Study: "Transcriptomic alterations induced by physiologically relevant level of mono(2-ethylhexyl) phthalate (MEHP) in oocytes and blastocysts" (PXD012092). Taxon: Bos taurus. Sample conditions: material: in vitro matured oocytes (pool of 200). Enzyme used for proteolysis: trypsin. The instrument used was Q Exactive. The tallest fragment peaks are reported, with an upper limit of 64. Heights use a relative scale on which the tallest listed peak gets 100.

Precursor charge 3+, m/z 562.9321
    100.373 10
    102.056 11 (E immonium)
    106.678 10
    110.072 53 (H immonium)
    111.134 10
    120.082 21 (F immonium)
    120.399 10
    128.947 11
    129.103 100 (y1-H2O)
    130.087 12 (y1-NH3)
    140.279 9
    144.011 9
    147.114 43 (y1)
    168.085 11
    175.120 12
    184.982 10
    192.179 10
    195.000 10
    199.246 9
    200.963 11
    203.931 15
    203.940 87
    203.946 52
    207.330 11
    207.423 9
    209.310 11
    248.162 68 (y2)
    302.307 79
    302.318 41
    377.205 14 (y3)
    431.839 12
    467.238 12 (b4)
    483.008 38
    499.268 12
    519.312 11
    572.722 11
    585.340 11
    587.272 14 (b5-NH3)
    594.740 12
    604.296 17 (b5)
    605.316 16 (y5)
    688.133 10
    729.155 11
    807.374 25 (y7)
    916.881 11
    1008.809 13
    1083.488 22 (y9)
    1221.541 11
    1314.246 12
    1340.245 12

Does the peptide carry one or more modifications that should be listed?
No, none.

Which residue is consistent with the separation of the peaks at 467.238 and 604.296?
The gap comes to 137.058. The residue that fits is histidine (H), residue mass 137.059.

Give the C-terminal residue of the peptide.
Lysine, written K.

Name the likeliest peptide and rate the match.
KSNHHFESDVEETK
Confidence: 0.99
Lower-ranked matches: n/a

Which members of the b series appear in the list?
b4 and b5.